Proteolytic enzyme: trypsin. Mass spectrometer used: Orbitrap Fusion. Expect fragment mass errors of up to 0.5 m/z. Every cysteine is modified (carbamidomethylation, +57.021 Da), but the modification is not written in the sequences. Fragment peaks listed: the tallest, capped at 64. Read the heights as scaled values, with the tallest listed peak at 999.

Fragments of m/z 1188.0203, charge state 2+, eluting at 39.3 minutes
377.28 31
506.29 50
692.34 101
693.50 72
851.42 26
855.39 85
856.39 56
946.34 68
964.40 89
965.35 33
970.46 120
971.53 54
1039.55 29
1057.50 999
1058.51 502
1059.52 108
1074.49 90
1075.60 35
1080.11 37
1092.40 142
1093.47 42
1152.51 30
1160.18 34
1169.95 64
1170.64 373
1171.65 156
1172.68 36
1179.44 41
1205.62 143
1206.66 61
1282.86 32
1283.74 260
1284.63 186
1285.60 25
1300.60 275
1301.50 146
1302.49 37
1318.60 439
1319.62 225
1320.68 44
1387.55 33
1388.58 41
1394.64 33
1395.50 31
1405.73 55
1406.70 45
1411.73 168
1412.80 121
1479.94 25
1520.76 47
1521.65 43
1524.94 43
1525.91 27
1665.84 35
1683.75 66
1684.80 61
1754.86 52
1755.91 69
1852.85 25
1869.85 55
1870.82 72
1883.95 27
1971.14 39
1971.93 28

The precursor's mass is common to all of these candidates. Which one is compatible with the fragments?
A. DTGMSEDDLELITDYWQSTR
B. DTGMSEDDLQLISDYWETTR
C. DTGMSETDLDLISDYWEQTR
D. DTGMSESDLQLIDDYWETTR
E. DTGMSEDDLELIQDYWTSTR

The answer is B. b and y ions matched: 13 for A, 23 for B, 5 for C, 13 for D and 13 for E.

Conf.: 0.99
Assignments: {"y3": 377.28, "y4": 506.29, "y5": 692.34, "b8": 851.42, "y6": 855.39, "y6+i": 856.39, "b9-H2O": 946.34, "b9": 964.40, "b9+i": 965.35, "y7": 970.46, "y7+i": 971.53, "y8-H2O": 1039.55, "y8": 1057.50, "y8+i": 1058.51, "b10-H2O": 1074.49, "b10-H2O+i": 1075.60, "y18²⁺": 1080.11, "b10": 1092.40, "b10+i": 1093.47, "y9-H2O": 1152.51, "y9": 1170.64, "y9+i": 1171.65, "b11": 1205.62, "b11+i": 1206.66, "y10": 1283.74, "y10+i": 1284.63, "b12-H2O": 1300.60, "b12-H2O+i": 1301.50, "b12": 1318.60, "b12+i": 1319.62, "b13-H2O": 1387.55, "b13-NH3": 1388.58, "y11-NH3": 1394.64, "y11-NH3+i": 1395.50, "b13": 1405.73, "b13+i": 1406.70, "y11": 1411.73, "y11+i": 1412.80, "b14": 1520.76, "b14+i": 1521.65, "y12": 1524.94, "y12+i": 1525.91, "b15-H2O": 1665.84, "b15": 1683.75, "b15+i": 1684.80, "y14": 1754.86, "y14+i": 1755.91, "b16-NH3": 1852.85, "b16": 1869.85, "b16+i": 1870.82, "y15": 1883.95}